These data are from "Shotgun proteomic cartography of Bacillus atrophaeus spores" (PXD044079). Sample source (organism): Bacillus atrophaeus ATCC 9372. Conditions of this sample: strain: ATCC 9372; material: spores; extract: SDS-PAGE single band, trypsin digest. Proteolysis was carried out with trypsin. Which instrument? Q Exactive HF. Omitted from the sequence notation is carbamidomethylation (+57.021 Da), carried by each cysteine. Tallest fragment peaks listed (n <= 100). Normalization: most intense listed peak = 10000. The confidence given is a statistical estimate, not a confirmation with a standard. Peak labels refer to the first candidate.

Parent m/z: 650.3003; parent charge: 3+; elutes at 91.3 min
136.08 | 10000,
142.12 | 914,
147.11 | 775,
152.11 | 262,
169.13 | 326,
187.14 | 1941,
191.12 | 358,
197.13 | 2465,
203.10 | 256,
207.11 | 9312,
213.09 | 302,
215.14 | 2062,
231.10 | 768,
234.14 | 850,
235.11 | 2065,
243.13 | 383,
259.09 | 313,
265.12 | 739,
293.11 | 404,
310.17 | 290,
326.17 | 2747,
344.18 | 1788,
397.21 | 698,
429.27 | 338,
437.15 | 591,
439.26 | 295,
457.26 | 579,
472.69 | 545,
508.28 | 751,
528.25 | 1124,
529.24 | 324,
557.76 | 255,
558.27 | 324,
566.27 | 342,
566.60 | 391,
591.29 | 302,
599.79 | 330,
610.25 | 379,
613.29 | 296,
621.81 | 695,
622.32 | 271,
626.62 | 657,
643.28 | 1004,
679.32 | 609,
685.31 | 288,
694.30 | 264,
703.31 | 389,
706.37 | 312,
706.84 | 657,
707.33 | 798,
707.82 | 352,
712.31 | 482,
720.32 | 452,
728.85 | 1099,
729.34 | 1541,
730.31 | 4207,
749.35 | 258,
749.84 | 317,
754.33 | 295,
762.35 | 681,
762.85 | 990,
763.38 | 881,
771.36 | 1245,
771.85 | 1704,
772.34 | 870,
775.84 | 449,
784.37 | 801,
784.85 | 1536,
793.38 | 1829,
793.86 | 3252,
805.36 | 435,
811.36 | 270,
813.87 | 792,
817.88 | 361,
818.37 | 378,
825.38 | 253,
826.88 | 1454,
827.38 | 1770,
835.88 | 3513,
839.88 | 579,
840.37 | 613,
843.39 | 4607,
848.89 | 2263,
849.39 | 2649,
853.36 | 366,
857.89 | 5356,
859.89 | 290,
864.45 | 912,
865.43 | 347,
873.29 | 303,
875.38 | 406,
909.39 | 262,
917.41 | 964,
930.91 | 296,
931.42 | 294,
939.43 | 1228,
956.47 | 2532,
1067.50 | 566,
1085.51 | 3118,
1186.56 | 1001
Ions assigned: 147.11 [y1 +K], 310.17 [y2 +Y], 508.28 [y4 +PT], 706.37 [y6 +PT], 864.45 [y8 +TG], 679.32 [y12++], 728.85 [y13++ +V], 793.38 [y14++ +E], 857.89 [y15++ +E], 939.43 [y16++ +Y], 626.62 [y16+++], 235.11 [b2 +AY], 873.29 [b7], 784.37 [y14-H2O++], 784.85 [y14-NH3++], 848.89 [y15-H2O++], 849.39 [y15-NH3++], 930.91 [y16-NH3++], 207.11 [a2], 397.21 [int. PTPT], 136.08 [imm Y]
Peptide call: AYEEVDQVLTGPTPTYK + a calcium ion in place of two protons (+37.947 Da) (site open)
Confidence in the match: 90%
Protein match: Bifunctional cytochrome P450/NADPH--P450 reductase (BATR1942_01195, A0ABN3Z921)
Protein's organism: Bacillus atrophaeus
Precursor neutral mass: 1947.879 Da